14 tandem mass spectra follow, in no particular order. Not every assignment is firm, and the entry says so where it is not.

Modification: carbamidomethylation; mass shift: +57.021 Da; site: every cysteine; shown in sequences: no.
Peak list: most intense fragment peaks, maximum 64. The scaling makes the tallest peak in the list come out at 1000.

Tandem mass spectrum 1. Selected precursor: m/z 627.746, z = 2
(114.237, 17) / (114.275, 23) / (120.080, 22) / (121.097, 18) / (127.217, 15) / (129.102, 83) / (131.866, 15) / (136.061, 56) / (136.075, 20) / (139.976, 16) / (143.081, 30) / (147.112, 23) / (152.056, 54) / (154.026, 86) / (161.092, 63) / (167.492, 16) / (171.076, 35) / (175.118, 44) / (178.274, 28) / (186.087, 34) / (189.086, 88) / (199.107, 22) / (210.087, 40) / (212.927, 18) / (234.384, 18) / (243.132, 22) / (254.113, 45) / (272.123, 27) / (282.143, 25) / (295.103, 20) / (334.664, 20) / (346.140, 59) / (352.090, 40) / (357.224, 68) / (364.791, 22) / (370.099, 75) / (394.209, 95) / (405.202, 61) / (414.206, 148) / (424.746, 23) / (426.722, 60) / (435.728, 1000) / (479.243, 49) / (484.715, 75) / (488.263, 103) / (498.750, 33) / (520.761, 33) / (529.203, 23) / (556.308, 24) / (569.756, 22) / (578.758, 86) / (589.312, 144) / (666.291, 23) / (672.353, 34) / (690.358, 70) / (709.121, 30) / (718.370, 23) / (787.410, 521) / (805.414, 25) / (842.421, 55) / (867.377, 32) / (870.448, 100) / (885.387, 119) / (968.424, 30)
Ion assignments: y1+ +R = 175.118, y7+ = 885.387, b2+ +TS = 189.086, b3+ +T[Phospho] = 370.099, y3-H3PO4+ = 357.224, y4-H3PO4+ = 488.263, y5-H3PO4+ = 589.312, y6-H3PO4+ = 690.358, y7-H3PO4+ = 787.410, y7-H2O+ = 867.377, y7-H3PO4++ = 394.209, y8-H3PO4+ = 968.424, y8-H3PO4++ = 484.715, b2-H2O+ = 171.076, b3-H3PO4+ = 272.123, b3-H2O+ = 352.090, a2+ = 161.092, parent-H3PO4++ = 578.758
Rank 1: TST[Phospho]PTTMLS[Phospho]R
Estimated confidence: 95%
Alternative assignments: none
Cleavages seen: 3 of 9

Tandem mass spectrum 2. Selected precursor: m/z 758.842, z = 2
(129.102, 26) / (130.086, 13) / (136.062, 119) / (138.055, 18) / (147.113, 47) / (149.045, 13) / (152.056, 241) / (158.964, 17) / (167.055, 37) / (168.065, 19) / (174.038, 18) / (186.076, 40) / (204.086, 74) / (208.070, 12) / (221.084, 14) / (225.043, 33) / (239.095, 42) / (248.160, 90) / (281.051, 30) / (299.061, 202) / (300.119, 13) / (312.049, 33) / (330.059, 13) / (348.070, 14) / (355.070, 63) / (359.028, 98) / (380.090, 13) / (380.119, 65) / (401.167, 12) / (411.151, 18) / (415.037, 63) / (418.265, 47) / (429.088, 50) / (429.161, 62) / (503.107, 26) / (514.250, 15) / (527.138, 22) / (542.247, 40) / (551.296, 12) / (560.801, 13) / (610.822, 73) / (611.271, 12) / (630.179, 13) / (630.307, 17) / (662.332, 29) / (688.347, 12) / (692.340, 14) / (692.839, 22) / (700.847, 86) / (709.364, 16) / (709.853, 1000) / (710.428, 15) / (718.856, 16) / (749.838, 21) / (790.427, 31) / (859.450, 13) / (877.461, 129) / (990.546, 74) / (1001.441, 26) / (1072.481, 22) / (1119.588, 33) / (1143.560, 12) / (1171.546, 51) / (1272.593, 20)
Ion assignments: y1+ +K = 147.113, y2+ +T = 248.160, y4+ +AV = 418.265, y6+ +ED = 662.332, y7+ +K = 790.427, y8+ +S = 877.461, y9+ +L = 990.546, y10+ +E = 1119.588, y11++ +T = 610.822, b4+ = 527.138, y1-H2O+ = 129.102, y1-NH3+ = 130.086, y8-H2O+ = 859.450, y10-H2O++ = 551.296, b3-H3PO4+ = 300.119, b4-H3PO4+ = 429.161, b5-H3PO4+ = 542.247, b9-H3PO4+ = 1001.441, b10-H3PO4+ = 1072.481, b11-H3PO4+ = 1171.546, b12-H3PO4+ = 1272.593, parent-H3PO4++ = 709.853, parent-H2O++ = 749.838
Rank 1: S[Phospho]ETELSKEDAVTK
Estimated confidence: 99%
Alternative assignments: none
Cleavages seen: 9 of 12

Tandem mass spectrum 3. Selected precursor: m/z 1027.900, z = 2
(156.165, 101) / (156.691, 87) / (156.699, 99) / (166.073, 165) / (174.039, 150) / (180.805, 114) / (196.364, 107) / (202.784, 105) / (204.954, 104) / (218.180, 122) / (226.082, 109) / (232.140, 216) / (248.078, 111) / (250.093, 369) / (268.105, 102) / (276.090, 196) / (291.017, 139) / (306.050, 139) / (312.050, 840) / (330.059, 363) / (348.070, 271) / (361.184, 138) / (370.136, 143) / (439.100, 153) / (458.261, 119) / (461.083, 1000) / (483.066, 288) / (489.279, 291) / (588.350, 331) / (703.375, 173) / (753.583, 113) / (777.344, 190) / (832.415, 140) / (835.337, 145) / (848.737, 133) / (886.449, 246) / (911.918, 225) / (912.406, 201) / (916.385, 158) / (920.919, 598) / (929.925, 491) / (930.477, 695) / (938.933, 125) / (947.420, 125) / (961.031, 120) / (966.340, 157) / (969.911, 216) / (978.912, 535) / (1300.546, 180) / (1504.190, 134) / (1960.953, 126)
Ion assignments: no assignments
Rank 1: unidentified

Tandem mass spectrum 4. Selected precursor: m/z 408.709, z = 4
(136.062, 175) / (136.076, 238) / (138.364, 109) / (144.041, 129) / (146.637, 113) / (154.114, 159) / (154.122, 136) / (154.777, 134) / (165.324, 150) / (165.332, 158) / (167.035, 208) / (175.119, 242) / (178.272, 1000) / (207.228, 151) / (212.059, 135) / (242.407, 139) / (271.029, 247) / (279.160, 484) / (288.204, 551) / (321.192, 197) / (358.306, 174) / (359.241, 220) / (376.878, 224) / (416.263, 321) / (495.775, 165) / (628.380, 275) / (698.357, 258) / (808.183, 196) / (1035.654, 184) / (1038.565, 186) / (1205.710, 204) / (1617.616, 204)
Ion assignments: no assignments
Rank 1: none found

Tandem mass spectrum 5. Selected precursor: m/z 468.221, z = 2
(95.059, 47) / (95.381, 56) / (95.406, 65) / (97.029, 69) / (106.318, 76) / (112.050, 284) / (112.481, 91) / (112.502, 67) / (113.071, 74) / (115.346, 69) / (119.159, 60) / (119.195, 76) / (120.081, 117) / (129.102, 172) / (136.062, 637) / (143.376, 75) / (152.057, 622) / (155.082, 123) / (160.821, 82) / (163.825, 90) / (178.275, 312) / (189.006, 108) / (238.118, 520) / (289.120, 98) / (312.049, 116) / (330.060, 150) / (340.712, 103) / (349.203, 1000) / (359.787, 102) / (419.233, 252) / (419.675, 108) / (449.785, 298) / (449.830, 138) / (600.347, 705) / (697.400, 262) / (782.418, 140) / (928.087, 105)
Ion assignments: no assignments
Rank 1: no reliable match

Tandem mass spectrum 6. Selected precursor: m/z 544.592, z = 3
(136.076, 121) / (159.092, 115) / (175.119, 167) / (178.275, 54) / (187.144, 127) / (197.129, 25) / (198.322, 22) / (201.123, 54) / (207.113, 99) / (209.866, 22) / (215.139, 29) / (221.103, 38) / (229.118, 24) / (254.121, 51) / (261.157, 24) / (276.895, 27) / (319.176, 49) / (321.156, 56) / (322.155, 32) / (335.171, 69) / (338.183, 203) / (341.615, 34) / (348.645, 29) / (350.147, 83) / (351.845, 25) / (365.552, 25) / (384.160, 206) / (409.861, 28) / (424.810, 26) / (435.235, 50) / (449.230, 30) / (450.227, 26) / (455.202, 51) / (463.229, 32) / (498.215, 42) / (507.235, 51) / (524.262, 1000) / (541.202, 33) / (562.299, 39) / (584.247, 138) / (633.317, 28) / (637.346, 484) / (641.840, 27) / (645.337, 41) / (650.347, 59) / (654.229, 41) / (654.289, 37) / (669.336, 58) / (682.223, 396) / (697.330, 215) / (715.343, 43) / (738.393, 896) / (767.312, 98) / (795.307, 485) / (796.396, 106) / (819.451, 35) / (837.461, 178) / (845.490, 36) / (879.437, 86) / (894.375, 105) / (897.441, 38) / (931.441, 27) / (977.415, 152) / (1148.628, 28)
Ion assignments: y1+ +R = 175.119, y2+ +Y = 338.183, y3+ +W = 524.262, y4+ +L = 637.346, y4++ = 319.176, y5+ +T = 738.393, y6+ +V = 837.461, b5+ = 682.223, b5++ = 341.615, b6+ +I = 795.307, b7+ +V = 894.375, b8++ +T = 498.215, y2-NH3+ = 321.156, y3-NH3+ = 507.235, y3-NH3++ = 254.121, y6-H2O+ = 819.451, y10-H3PO4++ = 650.347, b4-H3PO4+ = 455.202, b5-H3PO4+ = 584.247, b6-H3PO4+ = 697.330, b7-H3PO4+ = 796.396, b8-H3PO4+ = 897.441, b8-H2O+ = 977.415, b8-H3PO4++ = 449.230, a2+ = 207.113, a5+ = 654.229, a6+ = 767.312, internal TL-CO = 187.144, internal TL-H2O = 197.129, internal VT = 201.123, internal TL = 215.139, internal WY-CO = 322.155, internal WY = 350.147, internal LWY = 463.229, immonium Y = 136.076, immonium W = 159.092
Rank 1: AYT[Phospho]HEIVTLWYR
Estimated confidence: 99%
Alternative assignments: none
Cleavages seen: 7 of 11

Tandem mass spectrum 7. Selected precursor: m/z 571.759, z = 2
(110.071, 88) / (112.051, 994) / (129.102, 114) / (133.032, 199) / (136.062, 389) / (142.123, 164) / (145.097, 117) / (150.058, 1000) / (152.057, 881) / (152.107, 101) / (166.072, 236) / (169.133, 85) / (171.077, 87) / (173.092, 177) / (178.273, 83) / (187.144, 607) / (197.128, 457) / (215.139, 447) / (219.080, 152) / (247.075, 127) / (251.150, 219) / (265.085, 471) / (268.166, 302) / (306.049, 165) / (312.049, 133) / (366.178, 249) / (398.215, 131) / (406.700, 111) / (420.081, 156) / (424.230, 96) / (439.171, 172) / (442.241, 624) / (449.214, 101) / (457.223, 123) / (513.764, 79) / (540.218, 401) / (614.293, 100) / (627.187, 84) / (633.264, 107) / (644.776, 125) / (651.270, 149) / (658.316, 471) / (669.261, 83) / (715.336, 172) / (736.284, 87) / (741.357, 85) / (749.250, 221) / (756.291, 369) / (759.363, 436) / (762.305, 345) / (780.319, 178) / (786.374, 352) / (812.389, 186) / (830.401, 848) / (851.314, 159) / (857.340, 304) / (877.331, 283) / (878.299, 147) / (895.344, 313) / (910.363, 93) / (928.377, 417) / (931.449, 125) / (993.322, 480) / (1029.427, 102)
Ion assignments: y4+ = 540.218, y5+ +E = 669.261, y6+ +S = 756.291, y7+ +T = 857.340, y8+ +A = 928.377, y9+ +T = 1029.427, b2+ +LT = 215.139, y4-H3PO4+ = 442.241, y6-H3PO4+ = 658.316, y7-H3PO4+ = 759.363, y8-H3PO4+ = 830.401, y8-H2O+ = 910.363, y9-H3PO4+ = 931.449, b2-H2O+ = 197.128, b3-H2O+ = 268.166, a2+ = 187.144
Rank 1: LTATSEPTS[Phospho]R
Estimated confidence: 80%
Alternative assignments: LTATSEPT[Phospho]SR (20%)

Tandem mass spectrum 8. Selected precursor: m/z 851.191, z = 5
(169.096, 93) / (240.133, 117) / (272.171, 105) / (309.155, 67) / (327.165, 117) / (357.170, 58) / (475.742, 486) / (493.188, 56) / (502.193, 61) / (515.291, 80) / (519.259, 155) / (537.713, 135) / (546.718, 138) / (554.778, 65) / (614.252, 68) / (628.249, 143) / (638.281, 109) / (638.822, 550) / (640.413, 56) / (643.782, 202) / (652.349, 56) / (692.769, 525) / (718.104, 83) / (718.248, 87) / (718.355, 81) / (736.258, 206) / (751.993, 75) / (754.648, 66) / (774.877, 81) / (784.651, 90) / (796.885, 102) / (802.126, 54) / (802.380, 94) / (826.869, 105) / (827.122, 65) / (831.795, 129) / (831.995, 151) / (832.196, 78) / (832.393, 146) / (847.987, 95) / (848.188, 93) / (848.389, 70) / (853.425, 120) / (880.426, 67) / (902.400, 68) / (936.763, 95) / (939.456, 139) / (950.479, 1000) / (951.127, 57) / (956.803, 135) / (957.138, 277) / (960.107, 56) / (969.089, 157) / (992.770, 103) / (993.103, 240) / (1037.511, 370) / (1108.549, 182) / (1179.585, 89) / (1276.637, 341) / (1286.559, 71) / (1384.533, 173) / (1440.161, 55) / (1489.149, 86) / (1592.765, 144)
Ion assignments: no assignments
Rank 1: no reliable match

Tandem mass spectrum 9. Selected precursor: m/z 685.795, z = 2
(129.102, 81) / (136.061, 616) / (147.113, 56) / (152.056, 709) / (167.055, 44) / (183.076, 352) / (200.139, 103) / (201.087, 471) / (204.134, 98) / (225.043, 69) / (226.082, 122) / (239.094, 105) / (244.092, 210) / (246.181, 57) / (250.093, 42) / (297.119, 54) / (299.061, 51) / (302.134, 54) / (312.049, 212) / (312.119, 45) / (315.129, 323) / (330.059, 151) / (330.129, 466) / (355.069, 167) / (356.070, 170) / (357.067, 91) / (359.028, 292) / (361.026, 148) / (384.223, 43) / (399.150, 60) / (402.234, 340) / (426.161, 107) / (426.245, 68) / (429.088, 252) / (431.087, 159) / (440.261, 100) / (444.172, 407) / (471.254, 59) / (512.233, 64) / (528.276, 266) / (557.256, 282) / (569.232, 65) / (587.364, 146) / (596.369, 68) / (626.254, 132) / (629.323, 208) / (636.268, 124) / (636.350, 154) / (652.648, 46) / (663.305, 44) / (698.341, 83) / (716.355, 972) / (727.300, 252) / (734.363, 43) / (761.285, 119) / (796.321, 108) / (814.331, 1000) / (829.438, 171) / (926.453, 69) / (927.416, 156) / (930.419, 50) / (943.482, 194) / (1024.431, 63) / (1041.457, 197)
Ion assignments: y1+ +K = 147.113, y2+ +G = 204.134, y4+ +PT = 402.234, y5+ +S[Phospho] = 569.232, y6+ +G = 626.254, y7+ +T = 727.300, y8+ +S = 814.331, y9+ +I = 927.416, y10+ +N = 1041.457, b2+ +[Acetyl]-SA = 201.087, b3+ +E = 330.129, b4+ +N = 444.172, b5+ +I = 557.256, y1-H2O+ = 129.102, y4-H2O+ = 384.223, y5-H3PO4+ = 471.254, y6-H3PO4+ = 528.276, y7-H3PO4+ = 629.323, y8-H3PO4+ = 716.355, y8-H2O+ = 796.321, y9-H3PO4+ = 829.438, y10-H3PO4+ = 943.482, y10-NH3+ = 1024.431, y10-H2O++ = 512.233, b2-H2O+ = 183.076, b3-H2O+ = 312.119, b4-H2O+ = 426.161, a3+ = 302.134, internal EN-H2O = 226.082, internal EN = 244.092, internal AEN-H2O = 297.119, internal AEN = 315.129
Rank 1: [Acetyl]-SAENISTGS[Phospho]PTGK
Estimated confidence: 95%
Alternative assignments: none
Cleavages seen: 10 of 12

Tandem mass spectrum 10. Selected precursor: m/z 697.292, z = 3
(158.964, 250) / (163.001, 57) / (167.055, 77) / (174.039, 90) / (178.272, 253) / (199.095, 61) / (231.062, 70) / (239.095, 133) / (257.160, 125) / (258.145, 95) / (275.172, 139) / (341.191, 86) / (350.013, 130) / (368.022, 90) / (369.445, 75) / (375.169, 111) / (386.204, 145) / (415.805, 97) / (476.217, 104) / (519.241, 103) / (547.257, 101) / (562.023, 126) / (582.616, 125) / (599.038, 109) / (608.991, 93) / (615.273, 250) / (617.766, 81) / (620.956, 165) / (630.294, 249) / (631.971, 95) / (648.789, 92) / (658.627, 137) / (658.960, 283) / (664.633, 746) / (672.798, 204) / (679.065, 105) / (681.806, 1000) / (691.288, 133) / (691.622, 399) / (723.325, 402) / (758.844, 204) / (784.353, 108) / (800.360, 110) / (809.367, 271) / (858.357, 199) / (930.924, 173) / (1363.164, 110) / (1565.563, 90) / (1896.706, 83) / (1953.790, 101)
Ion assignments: y2+ +QK = 275.172, y4+ +DE = 519.241, y6+ +QH = 784.353, y11++ = 681.806, y14++ +TAT[Phospho] = 858.357, y15+++ +K = 615.273, b3+ +MDK = 375.169, b4+ +T = 476.217, b5+ +A = 547.257, y2-H2O+ = 257.160, y2-NH3+ = 258.145, y3-H2O+ = 386.204, y11-H2O++ = 672.798, y12-H3PO4++ = 723.325, y13-H3PO4++ = 758.844, y14-H3PO4++ = 809.367, y16-H3PO4++ = 930.924, b6-H3PO4+ = 630.294, parent-H3PO4+++ = 664.633, parent-H2O+++ = 691.288, parent-NH3+++ = 691.622
Rank 1: MDKTAT[Phospho]PTNEHQHDEQK
Estimated confidence: 95%
Alternative assignments: none
Cleavages seen: 8 of 16

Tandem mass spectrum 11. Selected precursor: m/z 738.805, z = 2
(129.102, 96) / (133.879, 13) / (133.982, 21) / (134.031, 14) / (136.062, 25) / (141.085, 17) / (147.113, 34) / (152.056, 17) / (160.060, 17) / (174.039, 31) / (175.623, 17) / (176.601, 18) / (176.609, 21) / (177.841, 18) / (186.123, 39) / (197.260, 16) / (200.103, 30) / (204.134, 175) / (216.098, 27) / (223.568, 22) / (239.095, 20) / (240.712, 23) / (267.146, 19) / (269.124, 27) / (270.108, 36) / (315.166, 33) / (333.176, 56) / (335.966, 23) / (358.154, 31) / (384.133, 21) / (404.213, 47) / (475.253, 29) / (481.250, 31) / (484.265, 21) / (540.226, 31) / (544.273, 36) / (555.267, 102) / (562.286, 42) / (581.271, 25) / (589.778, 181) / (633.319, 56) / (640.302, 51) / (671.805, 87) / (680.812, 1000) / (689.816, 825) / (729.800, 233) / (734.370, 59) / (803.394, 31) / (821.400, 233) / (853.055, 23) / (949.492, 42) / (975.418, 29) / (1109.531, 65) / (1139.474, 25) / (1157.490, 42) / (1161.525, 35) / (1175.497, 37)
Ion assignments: y1+ +K = 147.113, y2+ +G = 204.134, y3+ +E = 333.176, y4+ +A = 404.213, y5+ +A = 475.253, y6+ +S = 562.286, y7+ +A = 633.319, y8+ +T = 734.370, y9+ +S = 821.400, y10+ +K = 949.492, y11+ +C = 1109.531, y11++ = 555.267, y1-H2O+ = 129.102, y2-H2O+ = 186.123, y3-H2O+ = 315.166, y6-H2O+ = 544.273, y9-H2O+ = 803.394, y12-H3PO4++ = 589.778, b3-H3PO4+ = 270.108, b10-H3PO4+ = 975.418, b12-H3PO4+ = 1175.497, parent-H3PO4++ = 689.816, parent-H2O++ = 729.800
Rank 1: EAS[Phospho]CKSTASAAEGK
Estimated confidence: 99%
Alternative assignments: none
Cleavages seen: 11 of 13

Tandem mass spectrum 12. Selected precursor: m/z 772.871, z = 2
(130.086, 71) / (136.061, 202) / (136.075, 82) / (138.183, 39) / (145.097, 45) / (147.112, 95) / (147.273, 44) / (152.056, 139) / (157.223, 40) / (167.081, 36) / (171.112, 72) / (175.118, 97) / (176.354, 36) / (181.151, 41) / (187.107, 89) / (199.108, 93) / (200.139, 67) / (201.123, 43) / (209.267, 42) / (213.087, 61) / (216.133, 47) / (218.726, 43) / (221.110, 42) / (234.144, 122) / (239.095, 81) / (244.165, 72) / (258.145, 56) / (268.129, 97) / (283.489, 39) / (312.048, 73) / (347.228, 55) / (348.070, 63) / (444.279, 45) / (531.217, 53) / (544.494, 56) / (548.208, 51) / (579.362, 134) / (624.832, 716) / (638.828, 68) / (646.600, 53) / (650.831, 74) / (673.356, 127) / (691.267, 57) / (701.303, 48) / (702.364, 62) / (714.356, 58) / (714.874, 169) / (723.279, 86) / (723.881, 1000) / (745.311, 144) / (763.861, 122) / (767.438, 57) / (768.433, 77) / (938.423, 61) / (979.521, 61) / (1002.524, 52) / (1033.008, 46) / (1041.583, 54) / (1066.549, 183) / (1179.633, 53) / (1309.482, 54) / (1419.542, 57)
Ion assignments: y1+ +K = 147.112, y2+ +S = 234.144, y3+ +L = 347.228, y8+ = 979.521, y9+ +S = 1066.549, y10+ +L = 1179.633, b2+ +TP = 199.108, y1-NH3+ = 130.086, y2-H2O+ = 216.133, y11-H3PO4++ = 624.832, y12-H3PO4++ = 673.356, b3-H3PO4+ = 268.129, b5-H2O+ = 548.208, b12-H3PO4++ = 650.831, a2+ = 171.112, parent-H3PO4++ = 723.881, parent-H2O++ = 763.861, internal LS = 201.123, internal KE = 258.145
Rank 1: TPS[Phospho]LSNFNKELSK
Estimated confidence: 98%
Alternative assignments: none
Cleavages seen: 7 of 12

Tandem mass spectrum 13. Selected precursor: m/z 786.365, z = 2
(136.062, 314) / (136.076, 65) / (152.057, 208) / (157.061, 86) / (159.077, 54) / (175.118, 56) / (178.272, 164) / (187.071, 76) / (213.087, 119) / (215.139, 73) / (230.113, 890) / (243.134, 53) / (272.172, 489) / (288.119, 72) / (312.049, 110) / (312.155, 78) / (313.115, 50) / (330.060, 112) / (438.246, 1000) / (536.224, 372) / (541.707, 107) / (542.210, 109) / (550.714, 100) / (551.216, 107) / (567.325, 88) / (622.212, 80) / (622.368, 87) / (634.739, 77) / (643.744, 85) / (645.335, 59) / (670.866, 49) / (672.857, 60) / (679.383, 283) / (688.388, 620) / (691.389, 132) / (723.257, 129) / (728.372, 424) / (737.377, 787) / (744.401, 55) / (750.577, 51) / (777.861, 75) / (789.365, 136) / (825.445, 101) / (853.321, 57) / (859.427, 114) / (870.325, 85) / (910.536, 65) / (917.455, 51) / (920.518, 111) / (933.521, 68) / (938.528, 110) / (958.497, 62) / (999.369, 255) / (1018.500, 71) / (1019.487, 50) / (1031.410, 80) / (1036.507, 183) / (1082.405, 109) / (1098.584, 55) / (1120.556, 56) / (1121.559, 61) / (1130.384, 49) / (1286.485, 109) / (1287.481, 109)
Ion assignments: y1+ +R = 175.118, y2+ +P = 272.172, y4+ +PS[Phospho] = 536.224, b2+ +EL = 243.134, b9+ = 1036.507, y4-H3PO4+ = 438.246, y6-H3PO4+ = 622.368, y7-H3PO4+ = 789.365, y8-H3PO4+ = 917.455, y12-H3PO4++ = 672.857, b3-H2O+ = 312.155, b8-H3PO4+ = 825.445, b9-H3PO4+ = 938.528, b9-H2O+ = 1018.500, b9-NH3+ = 1019.487, a2+ = 215.139, parent-H3PO4++ = 737.377
Rank 1: ELSLNKS[Phospho]AIPS[Phospho]PR
Estimated confidence: 99%
Alternative assignments: none
Cleavages seen: 4 of 12

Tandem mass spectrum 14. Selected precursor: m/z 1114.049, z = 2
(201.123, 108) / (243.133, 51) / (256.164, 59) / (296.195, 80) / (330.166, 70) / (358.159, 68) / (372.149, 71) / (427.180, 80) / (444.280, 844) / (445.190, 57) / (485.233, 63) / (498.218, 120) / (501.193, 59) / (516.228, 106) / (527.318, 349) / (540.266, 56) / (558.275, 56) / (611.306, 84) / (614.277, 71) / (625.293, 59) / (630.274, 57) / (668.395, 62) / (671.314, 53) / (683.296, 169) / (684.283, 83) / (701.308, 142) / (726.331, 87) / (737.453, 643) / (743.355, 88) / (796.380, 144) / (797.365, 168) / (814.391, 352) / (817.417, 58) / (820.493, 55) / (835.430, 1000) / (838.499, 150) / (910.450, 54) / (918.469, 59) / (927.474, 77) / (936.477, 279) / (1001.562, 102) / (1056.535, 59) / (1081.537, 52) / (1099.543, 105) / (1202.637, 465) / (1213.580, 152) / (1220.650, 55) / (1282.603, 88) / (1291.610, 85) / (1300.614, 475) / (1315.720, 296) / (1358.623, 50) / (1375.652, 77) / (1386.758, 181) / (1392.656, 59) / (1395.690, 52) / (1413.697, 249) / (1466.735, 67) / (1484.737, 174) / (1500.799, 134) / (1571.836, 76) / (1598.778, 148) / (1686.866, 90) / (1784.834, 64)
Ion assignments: y4+ = 444.280, y5+ +T[Phospho] = 625.293, y7+ +PI = 835.430, y8+ +T = 936.477, y9+ +Y = 1099.543, y10+ +N = 1213.580, y11+ +S = 1300.614, y12+ +L = 1413.697, y13+ +A = 1484.737, y14+ +N = 1598.778, y16+ +DA = 1784.834, b2+ +IS = 201.123, b5+ +LED = 558.275, b7+ +AN = 743.355, b8+ +A = 814.391, b9+ +L = 927.474, b12+ +SNY = 1291.610, b13+ +T = 1392.656, y5-H3PO4+ = 527.318, y7-H3PO4+ = 737.453, y7-H2O+ = 817.417, y8-H3PO4+ = 838.499, y8-H2O+ = 918.469, y9-H3PO4+ = 1001.562, y9-H2O+ = 1081.537, y11-H3PO4+ = 1202.637, y11-H2O+ = 1282.603, y12-H3PO4+ = 1315.720, y12-H2O+ = 1395.690, y13-H3PO4+ = 1386.758, y13-H2O+ = 1466.735, y14-H3PO4+ = 1500.799, y15-H3PO4+ = 1571.836, y16-H3PO4+ = 1686.866, b3-H2O+ = 296.195, b5-H2O+ = 540.266, b6-H2O+ = 611.306, b7-NH3+ = 726.331, b8-H2O+ = 796.380, b8-NH3+ = 797.365, b9-NH3+ = 910.450, internal LE = 243.133, internal SLE = 330.166, internal LED = 358.159, internal DANA = 372.149, internal SLED = 445.190
Rank 1: ISLEDANALSNYTPIT[Phospho]PSIK
Estimated confidence: 99%
Alternative assignments: none
Cleavages seen: 13 of 19

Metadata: The study covers Saccharomyces cerevisiae and Homo sapiens. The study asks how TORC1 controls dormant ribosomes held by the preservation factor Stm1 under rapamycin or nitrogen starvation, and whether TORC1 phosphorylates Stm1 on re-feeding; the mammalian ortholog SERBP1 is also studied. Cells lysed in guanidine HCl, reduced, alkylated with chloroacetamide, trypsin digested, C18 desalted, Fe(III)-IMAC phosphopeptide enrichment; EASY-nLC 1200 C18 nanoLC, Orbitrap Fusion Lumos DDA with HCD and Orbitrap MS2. Instrument | Orbitrap Fusion Lumos.